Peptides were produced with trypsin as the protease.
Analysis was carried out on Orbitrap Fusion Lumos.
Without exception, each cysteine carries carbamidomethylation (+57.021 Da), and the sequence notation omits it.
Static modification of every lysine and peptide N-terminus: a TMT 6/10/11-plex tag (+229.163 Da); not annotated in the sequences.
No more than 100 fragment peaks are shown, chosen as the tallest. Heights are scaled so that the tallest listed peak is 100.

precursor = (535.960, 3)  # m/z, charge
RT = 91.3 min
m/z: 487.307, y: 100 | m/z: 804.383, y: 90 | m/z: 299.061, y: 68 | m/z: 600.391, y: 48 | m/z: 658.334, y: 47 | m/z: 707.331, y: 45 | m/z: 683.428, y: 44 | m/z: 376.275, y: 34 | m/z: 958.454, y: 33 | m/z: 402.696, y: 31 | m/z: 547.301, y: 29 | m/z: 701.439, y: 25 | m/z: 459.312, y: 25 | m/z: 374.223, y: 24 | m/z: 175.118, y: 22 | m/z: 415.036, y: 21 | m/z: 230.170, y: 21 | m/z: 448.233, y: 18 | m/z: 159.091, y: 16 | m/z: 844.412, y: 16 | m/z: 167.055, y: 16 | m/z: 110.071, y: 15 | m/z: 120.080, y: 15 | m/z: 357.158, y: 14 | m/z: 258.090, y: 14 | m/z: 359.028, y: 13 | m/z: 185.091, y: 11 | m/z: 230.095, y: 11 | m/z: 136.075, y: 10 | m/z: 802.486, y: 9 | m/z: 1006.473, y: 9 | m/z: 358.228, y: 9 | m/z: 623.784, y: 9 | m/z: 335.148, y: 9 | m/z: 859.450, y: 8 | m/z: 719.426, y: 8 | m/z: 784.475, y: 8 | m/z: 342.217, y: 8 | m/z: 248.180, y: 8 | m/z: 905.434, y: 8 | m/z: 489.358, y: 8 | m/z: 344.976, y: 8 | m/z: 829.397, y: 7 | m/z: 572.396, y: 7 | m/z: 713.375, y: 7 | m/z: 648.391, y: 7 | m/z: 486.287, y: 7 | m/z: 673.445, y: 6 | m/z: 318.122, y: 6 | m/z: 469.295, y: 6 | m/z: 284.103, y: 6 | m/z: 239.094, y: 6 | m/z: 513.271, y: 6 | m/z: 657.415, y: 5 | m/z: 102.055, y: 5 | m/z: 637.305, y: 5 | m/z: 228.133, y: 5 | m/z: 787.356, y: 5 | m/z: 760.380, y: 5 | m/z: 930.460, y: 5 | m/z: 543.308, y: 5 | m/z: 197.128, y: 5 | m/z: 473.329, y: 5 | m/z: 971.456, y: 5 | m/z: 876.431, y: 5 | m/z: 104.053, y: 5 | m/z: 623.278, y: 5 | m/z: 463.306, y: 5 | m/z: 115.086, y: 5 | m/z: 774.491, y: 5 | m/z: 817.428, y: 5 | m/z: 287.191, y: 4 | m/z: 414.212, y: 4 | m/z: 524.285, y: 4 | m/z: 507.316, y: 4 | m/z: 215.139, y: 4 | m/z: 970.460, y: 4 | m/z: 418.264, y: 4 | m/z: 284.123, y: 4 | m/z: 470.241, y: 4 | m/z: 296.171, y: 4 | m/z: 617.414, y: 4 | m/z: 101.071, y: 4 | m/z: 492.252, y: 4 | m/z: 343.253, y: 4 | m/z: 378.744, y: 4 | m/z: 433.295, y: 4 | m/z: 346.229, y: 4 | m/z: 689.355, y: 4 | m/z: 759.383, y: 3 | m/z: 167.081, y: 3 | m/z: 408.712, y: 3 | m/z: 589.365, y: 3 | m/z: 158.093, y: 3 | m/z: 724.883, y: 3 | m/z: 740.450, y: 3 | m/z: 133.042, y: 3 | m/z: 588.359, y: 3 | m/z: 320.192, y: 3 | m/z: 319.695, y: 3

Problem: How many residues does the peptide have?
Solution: Residues: 12.

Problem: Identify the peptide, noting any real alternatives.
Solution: {"GSIITTPCVICR": "99%"}

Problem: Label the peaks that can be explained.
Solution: b3 at 487.307, y6 at 804.383, b4 at 600.391, y5 at 707.331, b5-H2O at 683.428, y6++ at 402.696, y4 at 547.301, b5 at 701.439, a3 at 459.312, b2 at 374.223, y1 at 175.118, cleaved tag at 230.170, y3 at 448.233, PCV internal at 357.158, PC internal at 258.090, PC-CO internal at 230.095, b6 at 802.486, y8 at 1006.473, y2 at 335.148, b6-H2O at 784.475, y7 at 905.434, a4 at 572.396, a5 at 673.445, y2-NH3 at 318.122, b3-H2O at 469.295, y6-NH3 at 787.356, IT-H2O internal at 197.128, a6 at 774.491, b1 at 287.191, IT internal at 215.139, PCVI internal at 470.241, a2 at 346.229, y1-NH3 at 158.093, immonium C(cam) at 133.042